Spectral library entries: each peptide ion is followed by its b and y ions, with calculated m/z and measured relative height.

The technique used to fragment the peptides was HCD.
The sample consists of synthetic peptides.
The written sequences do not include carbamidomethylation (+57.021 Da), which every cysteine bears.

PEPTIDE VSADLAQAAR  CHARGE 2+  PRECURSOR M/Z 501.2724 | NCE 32
175.12 12 y1
187.11 43 b2
246.16 7 y2
258.14 2 b3
258.65 1 y5²⁺
315.19 3 y6²⁺
317.19 17 y3
372.70 1 y7²⁺
373.17 15 b4
408.22 1 y8²⁺
445.25 41 y4
451.74 1 y9²⁺
486.26 2 b5
516.29 100 y5
557.29 1 b6
629.37 59 y6
685.35 1 b7
744.40 66 y7
815.44 95 y8
902.47 86 y9

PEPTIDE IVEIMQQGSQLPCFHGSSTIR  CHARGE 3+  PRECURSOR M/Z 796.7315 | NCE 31
175.12 15 y1
213.16 66 b2
288.20 3 y2
342.20 94 b3
379.20 5 y7²⁺
455.29 22 b4
476.28 5 y4
532.75 4 y9²⁺
563.31 8 y5
581.28 70 y10²⁺
586.33 6 b5
620.34 30 y6
637.82 17 y11²⁺
701.85 2 y12²⁺
714.39 5 b6
745.36 15 y13²⁺
757.40 23 y7
773.88 38 y14²⁺
837.90 16 y15²⁺
842.44 3 b7
884.93 4 b15²⁺
901.93 16 y16²⁺
904.46 8 y8
967.45 39 y17²⁺
1024.00 9 y18²⁺
1064.49 8 y9
1088.52 11 y19²⁺
1114.56 5 b10
1138.05 4 y20²⁺
1161.55 100 y10
1227.64 7 b11
1274.63 13 y11
1489.72 5 y13
1546.74 6 y14

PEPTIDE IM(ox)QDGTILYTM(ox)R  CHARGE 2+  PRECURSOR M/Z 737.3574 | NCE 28
175.12 10 y1
261.13 87 b2
322.15 8 y2
389.19 17 b3
423.20 42 y3
504.21 15 b4
561.23 3 b5
586.27 62 y4
607.30 6 y10²⁺
662.28 8 b6
680.82 26 y11²⁺
699.35 70 y5
775.37 9 b7
812.43 37 y6
888.45 4 b8
913.48 13 y7
970.50 45 y8
1051.51 2 b9
1085.53 47 y9
1213.59 100 y10
1360.62 2 y11

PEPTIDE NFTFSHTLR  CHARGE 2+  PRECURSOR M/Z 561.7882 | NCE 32
175.12 11 y1
262.12 31 b2
263.66 3 y4²⁺
288.20 4 y2
307.17 6 y5²⁺
363.17 10 b3
380.71 10 y6²⁺
389.25 13 y3
431.23 20 y7²⁺
504.77 15 y8²⁺
526.31 20 y4
597.27 1 b5
613.34 53 y5
734.33 1 b6
760.41 66 y6
835.37 1 b7
861.46 100 y7
948.46 1 b8
1008.53 4 y8

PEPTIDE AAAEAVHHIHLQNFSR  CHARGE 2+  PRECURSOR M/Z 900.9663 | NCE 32
143.08 1 b2
175.12 3 y1
214.12 1 b3
262.15 1 y2
343.16 3 b4
414.20 5 b5
513.27 5 b6
523.26 2 y4
576.31 3 y9²⁺
644.84 13 y10²⁺
650.33 8 b7
651.32 5 y5
694.37 2 y11²⁺
729.89 3 y12²⁺
764.40 5 y6
787.38 8 b8
794.41 2 y13²⁺
829.93 3 y14²⁺
900.47 50 b9
901.46 100 y7
1014.55 13 y8
1037.53 2 b10
1150.61 1 b11
1151.61 18 y9
1278.67 1 b12
1288.67 13 y10
1458.77 1 y12

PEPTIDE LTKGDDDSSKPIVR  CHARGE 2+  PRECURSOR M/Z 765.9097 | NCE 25
175.12 12 y1
215.14 6 b2
343.23 7 b3
484.32 27 y4
515.28 10 b5
594.80 13 y11²⁺
630.31 18 b6
658.84 100 y12²⁺
709.37 25 y13²⁺
745.34 16 b7
786.48 27 y7
901.51 27 y8
1016.54 11 y9
1047.50 23 b10
1131.56 7 y10
1188.59 40 y11

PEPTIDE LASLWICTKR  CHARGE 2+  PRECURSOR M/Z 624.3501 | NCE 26
175.12 13 y1
185.13 24 b2
272.16 30 b3
303.21 2 y2
385.24 9 b4
404.26 6 y3
432.23 16 y6²⁺
488.77 21 y7²⁺
532.29 100 y8²⁺
564.29 36 y4
567.81 43 y9²⁺
571.32 14 b5
677.38 63 y5
684.41 3 b6
863.46 95 y6
976.54 17 y7
1063.57 39 y8
1073.58 3 b9
1134.61 3 y9